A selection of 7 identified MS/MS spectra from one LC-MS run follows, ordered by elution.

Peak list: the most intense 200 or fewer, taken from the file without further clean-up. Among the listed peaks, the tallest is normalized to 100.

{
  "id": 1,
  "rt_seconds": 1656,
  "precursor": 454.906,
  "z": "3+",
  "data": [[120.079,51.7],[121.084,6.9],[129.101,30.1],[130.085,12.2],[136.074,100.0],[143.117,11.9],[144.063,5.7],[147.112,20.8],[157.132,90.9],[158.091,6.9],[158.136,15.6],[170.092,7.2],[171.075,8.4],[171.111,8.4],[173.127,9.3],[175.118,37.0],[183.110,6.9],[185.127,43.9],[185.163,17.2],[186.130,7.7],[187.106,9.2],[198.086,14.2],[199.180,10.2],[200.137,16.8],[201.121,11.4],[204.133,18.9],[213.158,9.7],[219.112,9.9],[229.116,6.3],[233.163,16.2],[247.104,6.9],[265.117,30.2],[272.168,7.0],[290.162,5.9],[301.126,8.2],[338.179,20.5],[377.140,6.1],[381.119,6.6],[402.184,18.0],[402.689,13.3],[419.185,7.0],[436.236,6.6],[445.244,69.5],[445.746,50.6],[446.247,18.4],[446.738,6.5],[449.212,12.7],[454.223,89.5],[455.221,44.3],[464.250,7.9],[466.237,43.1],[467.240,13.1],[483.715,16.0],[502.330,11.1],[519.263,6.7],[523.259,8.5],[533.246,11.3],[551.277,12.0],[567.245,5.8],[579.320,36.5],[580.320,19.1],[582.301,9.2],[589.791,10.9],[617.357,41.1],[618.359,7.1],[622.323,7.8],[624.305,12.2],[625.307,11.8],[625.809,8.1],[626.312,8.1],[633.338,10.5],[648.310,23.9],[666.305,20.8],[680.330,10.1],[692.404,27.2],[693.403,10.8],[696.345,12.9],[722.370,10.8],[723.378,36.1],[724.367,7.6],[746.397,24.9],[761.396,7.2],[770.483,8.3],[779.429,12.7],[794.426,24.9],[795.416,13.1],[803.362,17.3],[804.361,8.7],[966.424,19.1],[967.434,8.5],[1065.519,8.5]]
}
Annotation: 147.112 -> y1+; 204.133 -> y2+; 464.250 -> y4+; 551.277 -> y5+; 666.305 -> y6+; 803.362 -> y7+; 402.184 -> y7++; 966.424 -> y8+; 483.715 -> y8++; 533.246 -> y9++; 589.791 -> y10++; 185.127 -> b2+; 129.101 -> y1-H2O+; 130.085 -> y1-NH3+; 187.106 -> y2-NH3+; 157.132 -> a2+; 136.074 -> imm(Y); 158.136 -> a2+ isotope; 186.130 -> b2+ isotope; 402.689 -> y7++ isotope; 804.361 -> y7+ isotope; 967.434 -> y8+ isotope
Candidate peptides: {"IALVYHDSPYGK": "very high"}
Modifications: none
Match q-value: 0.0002
Precursor neutral mass: 1361.696 Da

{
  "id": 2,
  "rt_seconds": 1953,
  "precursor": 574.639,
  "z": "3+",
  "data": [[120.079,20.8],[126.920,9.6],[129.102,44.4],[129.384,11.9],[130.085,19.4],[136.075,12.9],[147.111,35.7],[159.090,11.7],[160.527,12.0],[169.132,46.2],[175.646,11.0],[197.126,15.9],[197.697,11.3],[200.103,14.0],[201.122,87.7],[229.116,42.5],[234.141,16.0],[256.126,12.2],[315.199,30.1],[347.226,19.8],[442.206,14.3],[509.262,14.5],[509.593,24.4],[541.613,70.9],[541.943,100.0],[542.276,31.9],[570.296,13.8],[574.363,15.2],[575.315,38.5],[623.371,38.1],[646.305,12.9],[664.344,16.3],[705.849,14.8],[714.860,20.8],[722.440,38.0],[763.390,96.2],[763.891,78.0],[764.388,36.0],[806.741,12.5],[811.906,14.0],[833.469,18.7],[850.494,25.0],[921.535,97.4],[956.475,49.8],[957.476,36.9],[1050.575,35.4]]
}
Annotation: 147.111 -> y1+; 315.199 -> y3+; 956.475 -> y9+; 664.344 -> y12++; 714.860 -> y13++; 763.390 -> y14++; 509.262 -> y14+++; 811.906 -> y15++; 541.613 -> y15+++; 197.126 -> b2+; 129.102 -> y1-H2O+; 130.085 -> y1-NH3+; 201.122 -> y2-NH3+; 705.849 -> y13-H2O++; 169.132 -> a2+; 256.126 -> internal-PTG; 442.206 -> internal-PTGW; 570.296 -> internal-PTGWK; 159.090 -> imm(W); 509.593 -> y14+++ isotope; 541.943 -> y15+++ isotope; 542.276 -> y15+++ 2nd isotope; 763.891 -> y14++ isotope; 764.388 -> y14++ 2nd isotope; 957.476 -> y9+ isotope
Candidate peptides: {"VPPTGWKPEGWTAPAK": "high"}
Modifications: none
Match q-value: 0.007
Precursor neutral mass: 1720.895 Da
Probable co-eluting peptide: VEAQVYILSK (2+, m/z 575.33): 229.116 -> b2+; 234.141 -> y2+; 347.226 -> y3+; 623.371 -> y5+; 722.440 -> y6+; 850.494 -> y7+; 921.535 -> y8+; 1050.575 -> y9+

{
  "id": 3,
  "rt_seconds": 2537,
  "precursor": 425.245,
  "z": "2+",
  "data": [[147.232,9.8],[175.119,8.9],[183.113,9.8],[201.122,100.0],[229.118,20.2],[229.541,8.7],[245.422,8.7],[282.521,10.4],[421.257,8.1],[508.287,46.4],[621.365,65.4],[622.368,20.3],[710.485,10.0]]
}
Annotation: 175.119 -> y1+; 421.257 -> y3+; 508.287 -> y4+; 621.365 -> y5+; 229.118 -> b2+; 201.122 -> a2+; 622.368 -> y5+ isotope
Candidate peptides: {"DIISVFR": "high"}
Modifications: none
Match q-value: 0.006
Precursor neutral mass: 848.475 Da

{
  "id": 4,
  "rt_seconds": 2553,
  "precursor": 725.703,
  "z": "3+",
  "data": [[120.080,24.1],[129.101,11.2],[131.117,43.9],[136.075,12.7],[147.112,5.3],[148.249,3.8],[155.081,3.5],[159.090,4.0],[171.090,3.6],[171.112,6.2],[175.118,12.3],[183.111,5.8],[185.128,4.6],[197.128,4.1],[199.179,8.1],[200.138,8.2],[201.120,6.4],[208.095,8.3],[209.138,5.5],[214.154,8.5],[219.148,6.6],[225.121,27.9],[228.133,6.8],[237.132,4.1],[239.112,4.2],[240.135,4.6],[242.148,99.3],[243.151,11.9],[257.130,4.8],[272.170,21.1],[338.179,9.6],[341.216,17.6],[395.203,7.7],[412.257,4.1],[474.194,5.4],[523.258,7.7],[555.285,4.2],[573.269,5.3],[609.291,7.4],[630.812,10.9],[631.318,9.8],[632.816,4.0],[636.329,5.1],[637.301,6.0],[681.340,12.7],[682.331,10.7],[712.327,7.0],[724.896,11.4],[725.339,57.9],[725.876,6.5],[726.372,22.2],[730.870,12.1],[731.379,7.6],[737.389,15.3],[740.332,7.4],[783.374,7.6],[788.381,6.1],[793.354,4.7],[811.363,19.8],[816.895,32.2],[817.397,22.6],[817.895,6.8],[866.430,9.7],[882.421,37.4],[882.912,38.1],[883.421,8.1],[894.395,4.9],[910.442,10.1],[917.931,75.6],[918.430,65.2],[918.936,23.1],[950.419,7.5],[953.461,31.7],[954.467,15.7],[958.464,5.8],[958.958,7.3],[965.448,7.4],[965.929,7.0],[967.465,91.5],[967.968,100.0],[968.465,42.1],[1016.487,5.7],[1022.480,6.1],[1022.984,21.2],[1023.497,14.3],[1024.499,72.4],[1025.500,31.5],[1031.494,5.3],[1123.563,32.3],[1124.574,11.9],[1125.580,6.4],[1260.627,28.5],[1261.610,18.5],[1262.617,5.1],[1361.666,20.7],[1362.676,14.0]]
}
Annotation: 175.118 -> y1+; 338.179 -> y2+; 395.203 -> y3+; 523.258 -> y4+; 737.389 -> y6+; 866.430 -> y7+; 953.461 -> y8+; 1024.499 -> y9+; 1123.563 -> y10+; 1260.627 -> y11+; 630.812 -> y11++; 1361.666 -> y12+; 681.340 -> y12++; 730.870 -> y13++; 788.381 -> y14++; 816.895 -> y15++; 882.421 -> y16++; 917.931 -> y17++; 967.465 -> y18++; 1031.494 -> y19++; 242.148 -> b2+; 341.216 -> b3+; 412.257 -> b4+; 958.464 -> y18-H2O++; 1022.480 -> y19-H2O++; 1022.984 -> y19-NH3++; 225.121 -> b2-NH3+; 910.442 -> b18-H2O++; 214.154 -> a2+; 171.112 -> internal-VA; 183.111 -> internal-VT-H2O; 200.138 -> internal-QV-CO; 201.120 -> internal-VT; 209.138 -> internal-HV-CO; 228.133 -> internal-QV; 237.132 -> internal-HV; 239.112 -> internal-TH; 136.075 -> imm(Y); 243.151 -> b2+ isotope; 631.318 -> y11++ isotope; 817.397 -> y15++ isotope; 817.895 -> y15++ 2nd isotope; 918.430 -> y17++ isotope; 918.936 -> y17++ 2nd isotope; 954.467 -> y8+ isotope; 958.958 -> y18-H2O++ isotope; 967.968 -> y18++ isotope; 968.465 -> y18++ 2nd isotope; 1025.500 -> y9+ isotope; 1124.574 -> y10+ isotope; 1125.580 -> y10+ 2nd isotope; 1362.676 -> y12+ isotope
Candidate peptides: {"IQVAMGDVTHVASETIQGYR": "very high"}
Modifications: none
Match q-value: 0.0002
Precursor neutral mass: 2174.087 Da

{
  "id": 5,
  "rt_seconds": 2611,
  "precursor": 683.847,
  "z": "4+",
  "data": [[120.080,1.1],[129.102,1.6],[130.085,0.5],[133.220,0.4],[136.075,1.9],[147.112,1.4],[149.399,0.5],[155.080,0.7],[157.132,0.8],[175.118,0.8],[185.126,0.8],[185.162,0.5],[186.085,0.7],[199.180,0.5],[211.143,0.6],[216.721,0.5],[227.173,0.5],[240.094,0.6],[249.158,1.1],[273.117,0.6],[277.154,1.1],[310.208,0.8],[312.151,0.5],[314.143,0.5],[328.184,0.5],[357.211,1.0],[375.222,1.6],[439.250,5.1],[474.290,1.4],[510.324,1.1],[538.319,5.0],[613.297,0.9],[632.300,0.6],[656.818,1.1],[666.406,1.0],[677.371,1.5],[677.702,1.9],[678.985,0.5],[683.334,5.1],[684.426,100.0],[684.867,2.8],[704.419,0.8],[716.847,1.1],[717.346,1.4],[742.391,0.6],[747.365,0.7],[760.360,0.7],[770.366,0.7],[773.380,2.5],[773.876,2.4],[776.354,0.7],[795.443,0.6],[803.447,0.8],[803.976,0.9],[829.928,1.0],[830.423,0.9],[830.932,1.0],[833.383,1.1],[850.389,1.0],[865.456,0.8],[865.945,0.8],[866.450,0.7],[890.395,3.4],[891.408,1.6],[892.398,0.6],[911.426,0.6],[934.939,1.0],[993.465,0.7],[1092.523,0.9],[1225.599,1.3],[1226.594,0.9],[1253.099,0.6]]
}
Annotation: 147.112 -> y1+; 632.300 -> y6+; 776.354 -> y8+; 833.383 -> y9+; 890.395 -> y10+; 993.465 -> b9+; 716.847 -> b13++; 773.380 -> b14++; 829.928 -> b15++; 865.456 -> b16++; 129.102 -> y1-H2O+; 130.085 -> y1-NH3+; 120.080 -> b3-H2O++; 314.143 -> b6-H2O++; 328.184 -> internal-DVI; 538.319 -> internal-PDVII; 717.346 -> b13++ isotope; 773.876 -> b14++ isotope; 830.423 -> b15++ isotope; 830.932 -> b15++ 2nd isotope
Candidate peptides: {"KGAEQMNSFKPDVIIALGGGSPMDAAK": "high"}
Modifications: none
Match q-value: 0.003
Precursor neutral mass: 2731.359 Da

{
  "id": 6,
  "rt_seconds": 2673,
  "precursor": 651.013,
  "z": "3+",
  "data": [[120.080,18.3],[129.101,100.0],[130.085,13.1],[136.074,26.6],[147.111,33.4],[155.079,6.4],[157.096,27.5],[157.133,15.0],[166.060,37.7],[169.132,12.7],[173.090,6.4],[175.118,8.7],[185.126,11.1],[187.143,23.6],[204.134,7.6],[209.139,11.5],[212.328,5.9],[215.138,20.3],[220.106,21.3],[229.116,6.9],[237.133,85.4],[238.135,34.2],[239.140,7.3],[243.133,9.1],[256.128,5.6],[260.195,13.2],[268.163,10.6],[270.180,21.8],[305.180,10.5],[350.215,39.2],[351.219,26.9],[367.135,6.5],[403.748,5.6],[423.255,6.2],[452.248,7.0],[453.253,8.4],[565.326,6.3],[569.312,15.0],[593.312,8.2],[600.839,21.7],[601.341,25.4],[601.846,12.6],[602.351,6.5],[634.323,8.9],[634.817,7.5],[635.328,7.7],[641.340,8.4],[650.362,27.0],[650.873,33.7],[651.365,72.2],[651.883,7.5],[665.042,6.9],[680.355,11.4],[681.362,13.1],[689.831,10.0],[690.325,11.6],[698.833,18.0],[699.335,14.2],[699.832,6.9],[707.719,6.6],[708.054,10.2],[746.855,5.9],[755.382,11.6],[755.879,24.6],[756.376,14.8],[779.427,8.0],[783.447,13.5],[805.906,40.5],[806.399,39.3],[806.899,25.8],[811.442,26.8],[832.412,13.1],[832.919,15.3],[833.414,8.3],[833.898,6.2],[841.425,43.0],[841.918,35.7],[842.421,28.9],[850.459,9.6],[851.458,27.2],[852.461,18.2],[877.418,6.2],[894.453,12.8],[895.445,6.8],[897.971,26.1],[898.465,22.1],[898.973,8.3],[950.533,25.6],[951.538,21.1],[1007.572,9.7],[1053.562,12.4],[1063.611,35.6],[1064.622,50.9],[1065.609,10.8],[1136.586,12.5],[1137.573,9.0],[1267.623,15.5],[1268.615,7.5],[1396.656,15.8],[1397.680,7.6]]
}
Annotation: 147.111 -> y1+; 260.195 -> y2+; 423.255 -> y3+; 680.355 -> y5+; 779.427 -> y6+; 894.453 -> y7+; 1136.586 -> y9+; 1267.623 -> y10+; 634.323 -> y10++; 1396.656 -> y11+; 698.833 -> y11++; 755.382 -> y12++; 805.906 -> y13++; 841.425 -> y14++; 897.971 -> y15++; 157.096 -> b2+; 270.180 -> b3+; 130.085 -> y1-NH3+; 877.418 -> y7-NH3+; 689.831 -> y11-H2O++; 690.325 -> y11-NH3++; 746.855 -> y12-NH3++; 832.412 -> y14-H2O++; 832.919 -> y14-NH3++; 755.879 -> b14-H2O++; 129.101 -> a2+; 155.079 -> internal-AT-H2O; 157.133 -> internal-IA-CO; 173.090 -> internal-AT; 185.126 -> internal-IA; 187.143 -> internal-TI-CO; 215.138 -> internal-TI; 229.116 -> internal-VE; 243.133 -> internal-IE; 136.074 -> imm(Y); 699.335 -> y11++ isotope; 699.832 -> y11++ 2nd isotope; 756.376 -> b14-H2O++ isotope; 833.414 -> y14-NH3++ isotope; 898.465 -> y15++ isotope; 898.973 -> y15++ 2nd isotope
Candidate peptides: {"GVIATIEMNKDVEQYLK": "very high"}
Modifications: none
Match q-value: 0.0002
Precursor neutral mass: 1950.017 Da
Probable co-eluting peptide: VHLVGIDIFTGK (2+, m/z 649.88): 204.134 -> y2+; 237.133 -> b2+; 305.180 -> y3+; 350.215 -> b3+; 452.248 -> y4+; 565.326 -> y5+; 850.459 -> y8+

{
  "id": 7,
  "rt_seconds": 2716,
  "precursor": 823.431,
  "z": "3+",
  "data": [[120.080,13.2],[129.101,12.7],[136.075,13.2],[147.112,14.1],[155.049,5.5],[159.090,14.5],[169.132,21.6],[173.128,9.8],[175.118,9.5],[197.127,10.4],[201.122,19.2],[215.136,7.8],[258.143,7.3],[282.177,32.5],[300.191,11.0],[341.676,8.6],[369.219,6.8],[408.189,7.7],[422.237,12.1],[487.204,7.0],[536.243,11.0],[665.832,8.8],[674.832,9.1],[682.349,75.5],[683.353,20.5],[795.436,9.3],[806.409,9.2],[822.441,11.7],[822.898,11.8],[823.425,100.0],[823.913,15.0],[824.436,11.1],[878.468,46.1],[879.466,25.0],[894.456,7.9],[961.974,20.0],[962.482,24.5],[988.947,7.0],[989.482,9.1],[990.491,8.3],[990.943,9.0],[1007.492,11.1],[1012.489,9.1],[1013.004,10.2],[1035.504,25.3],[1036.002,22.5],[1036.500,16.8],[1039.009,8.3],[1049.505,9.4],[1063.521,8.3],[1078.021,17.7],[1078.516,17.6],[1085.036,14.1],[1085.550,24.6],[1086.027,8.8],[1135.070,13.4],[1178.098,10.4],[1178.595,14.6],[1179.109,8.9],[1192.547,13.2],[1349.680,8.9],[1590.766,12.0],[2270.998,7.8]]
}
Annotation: 147.112 -> y1+; 422.237 -> y3+; 682.349 -> y5+; 341.676 -> y5++; 878.468 -> y7+; 1035.504 -> y17++; 1085.036 -> y18++; 1178.098 -> y20++; 201.122 -> b2+; 300.191 -> b3+; 674.832 -> b12++; 129.101 -> y1-H2O+; 258.143 -> y2-NH3+; 282.177 -> b3-H2O+; 665.832 -> b12-H2O++; 173.128 -> a2+; 823.425 -> prec+++; 169.132 -> internal-PV-CO; 197.127 -> internal-PV; 215.136 -> internal-TL; 408.189 -> internal-PYF; 536.243 -> internal-PYFQ; 120.080 -> imm(F); 136.075 -> imm(Y); 683.353 -> y5+ isotope; 879.466 -> y7+ isotope; 1036.002 -> y17++ isotope; 1036.500 -> y17++ 2nd isotope; 1178.595 -> y20++ isotope
Candidate peptides: {"ISVVGVYRDEETLEPVPYFQK": "high"}
Modifications: none
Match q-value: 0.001
Precursor neutral mass: 2467.271 Da

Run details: Digest: trypsin. The measurements used Orbitrap Exploris 480 as the mass spectrometer and HCD for fragmentation.